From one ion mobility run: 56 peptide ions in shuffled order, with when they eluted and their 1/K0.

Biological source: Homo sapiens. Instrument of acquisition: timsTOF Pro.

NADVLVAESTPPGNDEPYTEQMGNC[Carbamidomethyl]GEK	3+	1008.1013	58.4	0.999
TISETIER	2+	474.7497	27.1	0.814
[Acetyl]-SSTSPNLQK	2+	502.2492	25.6	0.832
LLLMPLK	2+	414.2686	64.8	0.784
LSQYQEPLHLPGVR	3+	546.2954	55.1	0.864
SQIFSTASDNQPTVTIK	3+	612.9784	54.1	0.871
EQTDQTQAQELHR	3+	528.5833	19.2	0.812
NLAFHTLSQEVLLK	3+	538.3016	65.4	0.793
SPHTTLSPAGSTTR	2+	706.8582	19.4	0.962
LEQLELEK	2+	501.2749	40.2	0.864
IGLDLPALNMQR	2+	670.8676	77.2	0.960
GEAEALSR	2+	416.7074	16.0	0.765
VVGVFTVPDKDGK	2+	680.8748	43.1	1.022
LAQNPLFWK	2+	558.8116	61.3	0.886
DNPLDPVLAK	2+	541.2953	55.6	0.877
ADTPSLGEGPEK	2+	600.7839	31.0	0.893
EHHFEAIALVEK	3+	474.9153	42.6	0.863
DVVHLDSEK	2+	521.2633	26.4	0.850
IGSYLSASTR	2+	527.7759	33.1	0.874
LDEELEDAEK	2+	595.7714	34.4	0.891
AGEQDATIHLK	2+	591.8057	26.1	0.917
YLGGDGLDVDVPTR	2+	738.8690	59.3	1.002
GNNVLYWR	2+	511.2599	47.4	0.840
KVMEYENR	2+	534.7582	13.0	0.836
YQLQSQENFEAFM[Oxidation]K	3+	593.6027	55.0	0.865
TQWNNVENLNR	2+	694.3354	40.8	0.945
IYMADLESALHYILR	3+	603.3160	101.4	0.911
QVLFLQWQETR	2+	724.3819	73.2	1.020
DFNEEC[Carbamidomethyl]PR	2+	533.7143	26.1	0.834
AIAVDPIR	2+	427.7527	40.8	0.802
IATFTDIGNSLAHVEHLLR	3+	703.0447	86.7	0.971
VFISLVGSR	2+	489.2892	57.4	0.849
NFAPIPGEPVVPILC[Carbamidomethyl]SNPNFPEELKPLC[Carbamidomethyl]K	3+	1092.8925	95.2	1.080
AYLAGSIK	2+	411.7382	31.6	0.769
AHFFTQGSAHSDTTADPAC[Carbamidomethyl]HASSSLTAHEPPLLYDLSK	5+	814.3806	62.7	1.010
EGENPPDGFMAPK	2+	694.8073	43.0	0.975
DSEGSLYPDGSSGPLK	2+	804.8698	49.4	1.015
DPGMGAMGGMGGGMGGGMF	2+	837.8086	87.4	1.042
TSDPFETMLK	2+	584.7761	62.1	0.884
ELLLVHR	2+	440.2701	35.2	0.812
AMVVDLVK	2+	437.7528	50.4	0.797
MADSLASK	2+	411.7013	18.3	0.766
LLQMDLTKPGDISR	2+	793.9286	55.2	1.082
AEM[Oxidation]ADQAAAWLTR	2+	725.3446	52.8	0.985
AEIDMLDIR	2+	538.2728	62.3	0.875
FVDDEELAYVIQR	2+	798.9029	72.5	1.043
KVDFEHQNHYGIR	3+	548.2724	26.9	0.835
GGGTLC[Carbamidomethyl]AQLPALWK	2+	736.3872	74.1	1.004
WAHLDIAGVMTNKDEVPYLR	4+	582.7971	74.7	0.914
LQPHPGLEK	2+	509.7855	19.6	0.847
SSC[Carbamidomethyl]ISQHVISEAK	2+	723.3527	28.5	1.001
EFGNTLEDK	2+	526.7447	31.2	0.850
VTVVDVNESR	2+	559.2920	33.1	0.860
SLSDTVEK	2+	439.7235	21.6	0.789
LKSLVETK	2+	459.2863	25.1	0.821
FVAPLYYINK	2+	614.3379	68.0	0.921